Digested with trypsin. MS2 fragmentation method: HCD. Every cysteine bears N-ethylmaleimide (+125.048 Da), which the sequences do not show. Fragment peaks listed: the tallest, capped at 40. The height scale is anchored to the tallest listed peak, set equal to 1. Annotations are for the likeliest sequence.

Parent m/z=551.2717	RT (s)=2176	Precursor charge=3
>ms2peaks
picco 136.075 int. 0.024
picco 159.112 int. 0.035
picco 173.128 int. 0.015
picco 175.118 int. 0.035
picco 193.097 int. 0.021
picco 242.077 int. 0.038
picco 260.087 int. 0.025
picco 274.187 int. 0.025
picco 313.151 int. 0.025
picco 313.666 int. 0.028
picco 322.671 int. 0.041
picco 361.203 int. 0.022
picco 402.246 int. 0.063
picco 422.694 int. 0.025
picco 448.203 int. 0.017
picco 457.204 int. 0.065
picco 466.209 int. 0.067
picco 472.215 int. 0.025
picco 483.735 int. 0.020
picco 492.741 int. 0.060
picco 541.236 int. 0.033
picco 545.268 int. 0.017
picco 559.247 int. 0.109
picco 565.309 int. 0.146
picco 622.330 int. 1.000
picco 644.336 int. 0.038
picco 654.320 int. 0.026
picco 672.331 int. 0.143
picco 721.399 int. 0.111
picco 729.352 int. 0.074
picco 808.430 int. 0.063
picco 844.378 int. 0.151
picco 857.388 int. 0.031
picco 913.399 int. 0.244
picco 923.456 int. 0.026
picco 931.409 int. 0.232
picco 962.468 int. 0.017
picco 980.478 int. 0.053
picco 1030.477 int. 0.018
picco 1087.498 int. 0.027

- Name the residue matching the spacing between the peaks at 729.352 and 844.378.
  The gap equals 115.026 and corresponds to aspartate (D), which has a residue mass of 115.027.

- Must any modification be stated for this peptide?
  None to report.

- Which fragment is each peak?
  {"175.118": "y(1) +R", "274.187": "y(2) +V", "402.246": "y(3) +Q", "565.309": "y(4) +Y", "622.330": "y(5) +G", "721.399": "y(6) +V", "361.203": "y(6)(2+)", "808.430": "y(7) +S", "923.456": "y(8) +D", "980.478": "y(9) +G", "472.215": "b(4)", "559.247": "b(5) +S", "672.331": "b(6) +I", "729.352": "b(7) +G", "844.378": "b(8) +D", "422.694": "b(8)(2+)", "931.409": "b(9) +S", "466.209": "b(9)(2+)", "1030.477": "b(10) +V", "1087.498": "b(11) +G", "962.468": "y(9)-H2O", "541.236": "b(5)-H2O", "654.320": "b(6)-H2O", "913.399": "b(9)-H2O", "457.204": "b(9)-H2O(2+)", "644.336": "a(6)", "545.268": "parent-H2O(3+)", "242.077": "internal GDS-H2O", "260.087": "internal GDS", "136.075": "Y immonium"}

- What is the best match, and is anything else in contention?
  ERGESIGDSVGYQVR [firm, 99%]

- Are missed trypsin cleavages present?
  Yes, 1; the enzyme did not cut after R2.

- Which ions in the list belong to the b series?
  b4, b5, b6, b7, b8, b9, b10 and b11.

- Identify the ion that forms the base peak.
  m/z 622.330, ion y(5), the last 5 residues (GYQVR), charge 1+.